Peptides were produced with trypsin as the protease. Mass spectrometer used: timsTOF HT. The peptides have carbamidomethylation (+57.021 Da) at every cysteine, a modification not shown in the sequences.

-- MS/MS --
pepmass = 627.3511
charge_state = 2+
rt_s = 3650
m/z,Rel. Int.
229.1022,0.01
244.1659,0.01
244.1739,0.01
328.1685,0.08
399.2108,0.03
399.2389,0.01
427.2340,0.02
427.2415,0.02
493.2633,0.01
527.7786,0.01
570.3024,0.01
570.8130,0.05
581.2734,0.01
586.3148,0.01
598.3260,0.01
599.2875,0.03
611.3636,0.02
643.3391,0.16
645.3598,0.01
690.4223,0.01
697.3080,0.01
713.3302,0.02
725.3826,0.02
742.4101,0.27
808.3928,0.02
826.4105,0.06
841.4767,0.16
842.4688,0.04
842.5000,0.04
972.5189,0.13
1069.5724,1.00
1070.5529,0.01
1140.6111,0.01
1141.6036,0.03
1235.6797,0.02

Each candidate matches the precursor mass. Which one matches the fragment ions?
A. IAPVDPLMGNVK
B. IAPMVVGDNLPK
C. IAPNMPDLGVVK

The answer is B, IAPMVVGDNLPK. A count of matched b and y ions gives 4 for A, 10 for B and 4 for C.

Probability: 0.99
Assigned peaks:
229.1022 → internal-PM
244.1659 → y2
328.1685 → internal-PMV
570.8130 → y11(2+)
586.3148 → y5
599.2875 → internal-PMVVGD
611.3636 → b6
643.3391 → y6
725.3826 → y7-17
742.4101 → y7
841.4767 → y8
972.5189 → y9
1069.5724 → y10
1140.6111 → y11